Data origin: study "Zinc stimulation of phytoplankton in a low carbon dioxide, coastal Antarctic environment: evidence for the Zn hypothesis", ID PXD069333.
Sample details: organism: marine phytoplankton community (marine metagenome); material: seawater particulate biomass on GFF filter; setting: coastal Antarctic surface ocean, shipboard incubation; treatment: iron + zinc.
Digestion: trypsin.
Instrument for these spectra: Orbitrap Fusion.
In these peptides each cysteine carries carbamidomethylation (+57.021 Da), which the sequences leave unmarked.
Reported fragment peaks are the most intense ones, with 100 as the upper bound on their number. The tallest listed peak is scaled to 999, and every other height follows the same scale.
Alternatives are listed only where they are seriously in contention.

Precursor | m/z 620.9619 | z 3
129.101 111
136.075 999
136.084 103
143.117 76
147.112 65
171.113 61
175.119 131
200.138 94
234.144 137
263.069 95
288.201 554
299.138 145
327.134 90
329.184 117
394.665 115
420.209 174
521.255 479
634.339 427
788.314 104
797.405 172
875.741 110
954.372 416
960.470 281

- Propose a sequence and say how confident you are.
  M[+15.9949]DDKQPGIYYITGESK (confidence 99%)

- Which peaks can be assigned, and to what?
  {"147.112": "y1+", "234.144": "y2+", "420.209": "y4+", "521.255": "y5+", "634.339": "y6+", "797.405": "y7+", "960.470": "y8+", "263.069": "b2+", "394.665": "b7++", "129.101": "y1-H2O+", "143.117": "internal GI-CO", "171.113": "internal GI", "299.138": "internal YY-CO", "327.134": "internal YY", "136.075": "imm. Y"}

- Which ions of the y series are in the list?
  y1, y2, y4, y5, y6, y7 and y8.

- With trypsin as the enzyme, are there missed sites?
  Total missed: 1 (after K4).

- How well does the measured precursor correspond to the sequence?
  The calculated m/z equals 620.9610; accordingly, the error equals +1.5 ppm.

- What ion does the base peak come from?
  The identity of the m/z 136.075 peak is imm. Y: the immonium ion of tyrosine.